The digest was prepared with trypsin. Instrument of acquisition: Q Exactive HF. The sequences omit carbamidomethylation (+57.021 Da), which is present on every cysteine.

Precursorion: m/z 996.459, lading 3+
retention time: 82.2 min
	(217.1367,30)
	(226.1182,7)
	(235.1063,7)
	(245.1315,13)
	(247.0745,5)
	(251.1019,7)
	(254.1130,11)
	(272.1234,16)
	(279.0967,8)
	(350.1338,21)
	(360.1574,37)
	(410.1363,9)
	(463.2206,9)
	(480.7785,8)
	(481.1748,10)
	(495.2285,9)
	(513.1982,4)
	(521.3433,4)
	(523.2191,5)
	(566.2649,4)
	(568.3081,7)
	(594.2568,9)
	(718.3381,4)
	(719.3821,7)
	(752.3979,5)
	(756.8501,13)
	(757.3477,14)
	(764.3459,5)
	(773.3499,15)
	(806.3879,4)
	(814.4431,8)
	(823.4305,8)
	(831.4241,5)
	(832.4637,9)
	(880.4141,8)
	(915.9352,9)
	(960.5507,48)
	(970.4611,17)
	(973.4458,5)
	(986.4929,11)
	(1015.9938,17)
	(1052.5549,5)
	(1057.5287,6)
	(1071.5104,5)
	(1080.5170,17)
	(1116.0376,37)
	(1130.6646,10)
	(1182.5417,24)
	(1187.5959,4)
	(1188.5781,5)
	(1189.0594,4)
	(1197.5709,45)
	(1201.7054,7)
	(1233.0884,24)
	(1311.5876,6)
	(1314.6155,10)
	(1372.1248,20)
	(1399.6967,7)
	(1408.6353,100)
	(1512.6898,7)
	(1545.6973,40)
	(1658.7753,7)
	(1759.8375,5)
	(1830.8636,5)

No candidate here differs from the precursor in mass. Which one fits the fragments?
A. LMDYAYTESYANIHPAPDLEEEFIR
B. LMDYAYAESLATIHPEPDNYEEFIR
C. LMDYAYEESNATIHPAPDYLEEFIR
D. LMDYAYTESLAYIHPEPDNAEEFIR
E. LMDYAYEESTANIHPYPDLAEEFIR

Candidate B. Count of matched b and y ions: 9 for A, 22 for B, 9 for C, 9 for D and 9 for E.

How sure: 90%
Peak labels: a2 at 217.1367; internal YA at 235.1063; b2 at 245.1315; internal MD at 247.0745; internal DY-CO at 251.1019; internal DY at 279.0967; internal DYA at 350.1338; b3 at 360.1574; internal MDY at 410.1363; internal MDYA at 481.1748; a4 at 495.2285; internal DYAY at 513.1982; b4 at 523.2191; a5 at 566.2649; b5 at 594.2568; y12-H2O 2+ at 764.3459; y12 2+ at 773.3499; y14 2+ at 880.4141; y15 2+ at 915.9352; y7 at 970.4611; y17 2+ at 1015.9938; y18-H2O 2+ at 1071.5104; y18 2+ at 1080.5170; y19 2+ at 1116.0376; y9 at 1182.5417; y20-NH3 2+ at 1189.0594; y20 2+ at 1197.5709; y21 2+ at 1233.0884; y10 at 1311.5876; y22 2+ at 1314.6155; y23 2+ at 1372.1248; y11 at 1408.6353; y12 at 1545.6973; y13 at 1658.7753; y14 at 1759.8375; y15 at 1830.8636